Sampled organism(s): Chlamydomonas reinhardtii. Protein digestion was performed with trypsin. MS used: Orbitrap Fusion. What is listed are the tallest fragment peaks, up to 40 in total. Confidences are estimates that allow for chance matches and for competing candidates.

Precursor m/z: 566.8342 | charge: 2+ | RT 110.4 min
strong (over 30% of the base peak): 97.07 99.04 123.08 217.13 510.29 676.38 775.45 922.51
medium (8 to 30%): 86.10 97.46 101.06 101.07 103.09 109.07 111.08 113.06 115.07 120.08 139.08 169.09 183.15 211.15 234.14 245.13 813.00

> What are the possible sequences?
LPFVIDTLSK
Estimated confidence: almost certain

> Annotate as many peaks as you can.
86.10: immonium L/I
120.08: immonium F
183.15: a2
211.15: b2
217.13: int PF-CO
234.14: y2
245.13: int PF
510.29: y9^2
676.38: y6
775.45: y7
922.51: y8